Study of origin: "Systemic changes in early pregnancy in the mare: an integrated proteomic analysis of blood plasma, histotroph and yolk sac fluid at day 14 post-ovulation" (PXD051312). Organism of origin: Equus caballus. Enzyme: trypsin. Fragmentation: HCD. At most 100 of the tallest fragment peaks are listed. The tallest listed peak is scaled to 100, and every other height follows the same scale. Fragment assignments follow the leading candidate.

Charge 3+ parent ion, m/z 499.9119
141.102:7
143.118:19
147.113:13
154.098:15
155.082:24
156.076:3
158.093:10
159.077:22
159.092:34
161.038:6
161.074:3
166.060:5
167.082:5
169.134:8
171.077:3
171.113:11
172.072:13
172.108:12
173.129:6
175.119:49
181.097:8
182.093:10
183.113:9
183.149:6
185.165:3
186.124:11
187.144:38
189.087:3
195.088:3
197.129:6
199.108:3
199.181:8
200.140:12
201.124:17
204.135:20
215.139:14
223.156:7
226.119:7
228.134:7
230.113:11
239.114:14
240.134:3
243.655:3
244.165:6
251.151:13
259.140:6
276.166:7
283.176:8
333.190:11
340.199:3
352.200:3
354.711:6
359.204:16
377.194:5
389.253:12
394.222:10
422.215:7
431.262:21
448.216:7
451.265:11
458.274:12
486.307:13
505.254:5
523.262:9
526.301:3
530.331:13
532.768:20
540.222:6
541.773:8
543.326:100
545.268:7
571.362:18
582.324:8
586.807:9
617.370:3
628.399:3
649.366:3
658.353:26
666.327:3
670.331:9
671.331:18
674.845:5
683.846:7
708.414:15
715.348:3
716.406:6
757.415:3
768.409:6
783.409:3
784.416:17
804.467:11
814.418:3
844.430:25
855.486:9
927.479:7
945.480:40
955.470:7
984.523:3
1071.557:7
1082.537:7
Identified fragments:
175.119,y1 +R
276.166,y2 +T
389.253,y3 +L
486.307,y4 +P
243.655,y4²⁺
543.326,y5 +G
658.353,y6 +D
844.430,y7 +W
945.480,y8 +T
1082.537,y9 +H
541.773,y9²⁺
683.846,y12²⁺ +GNL
158.093,y1-NH3
259.140,y2-NH3
186.124,y3-H2O²⁺
526.301,y5-NH3
532.768,y9-H2O²⁺
674.845,y12-H2O²⁺
161.074,a2
352.200,int LHT
422.215,int GNLH
540.222,int HTWD
159.092,imm W
Peptide: MGNLHTWDGPLTR
Posterior probability: 99%
PTMs: none
Chemical formula: C65H100N20O19S
Precursor error: -3.7 ppm
Intensity explained: 36%
Backbone bonds with an ion: 10 of 12
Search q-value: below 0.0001
Neutral mass: 1496.714 Da